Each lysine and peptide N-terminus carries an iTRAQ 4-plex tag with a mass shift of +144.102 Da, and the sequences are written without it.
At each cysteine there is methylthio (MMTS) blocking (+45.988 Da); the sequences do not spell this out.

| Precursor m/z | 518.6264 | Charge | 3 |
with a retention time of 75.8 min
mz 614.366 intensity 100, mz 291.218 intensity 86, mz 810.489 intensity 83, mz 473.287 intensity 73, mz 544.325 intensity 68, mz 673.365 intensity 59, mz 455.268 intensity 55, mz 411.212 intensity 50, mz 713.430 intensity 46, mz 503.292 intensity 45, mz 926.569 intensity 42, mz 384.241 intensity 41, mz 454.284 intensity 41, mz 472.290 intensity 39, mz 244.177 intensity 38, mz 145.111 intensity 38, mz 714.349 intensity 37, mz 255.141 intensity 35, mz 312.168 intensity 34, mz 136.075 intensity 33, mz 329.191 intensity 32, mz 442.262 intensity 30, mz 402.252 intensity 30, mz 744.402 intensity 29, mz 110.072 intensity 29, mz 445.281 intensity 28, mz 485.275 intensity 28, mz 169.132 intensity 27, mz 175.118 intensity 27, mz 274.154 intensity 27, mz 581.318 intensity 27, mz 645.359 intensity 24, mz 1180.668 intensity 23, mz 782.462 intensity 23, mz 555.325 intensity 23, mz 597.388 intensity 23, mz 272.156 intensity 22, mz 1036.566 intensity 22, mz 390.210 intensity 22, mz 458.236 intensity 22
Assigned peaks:
175.12: y1
329.19: y3
614.37: y6
713.43: y7
810.49: y8
244.18: b1
402.25: b3
473.29: b4
544.33: b5
673.37: b6
744.40: b7
255.14: y2-NH3
312.17: y3-NH3
384.24: b3-H2O
455.27: b4-H2O
145.11: tag ion
Best match: VASAAEAPVATLGPR, near certain, 99%
Elemental formula: C65[13C]3H116N19[15N]O21; Theoretical neutral mass: 1552.8695 Da; Error: -7.8 ppm; Share of listed intensity explained: 51%; Bond coverage: 10 of 14; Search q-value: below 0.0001; Protein match: Diaminopimelate epimerase (dapF, B7J8H2); Residues: 167-181; Organism: Acidithiobacillus ferrooxidans; Measured neutral mass: 1552.857 Da

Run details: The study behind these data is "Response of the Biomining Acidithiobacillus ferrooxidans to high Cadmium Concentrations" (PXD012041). The analysed material came from Acidithiobacillus ferrooxidans ATCC 53993. Sample conditions: strain: ATCC 53993; material: cells; itraq mix: control (114), adapted to 100 mM CdSO4 (115), 60 min shock in 75 mM CdSO4 (116). The proteins were cleaved with trypsin. The spectra were recorded on TripleTOF 5600.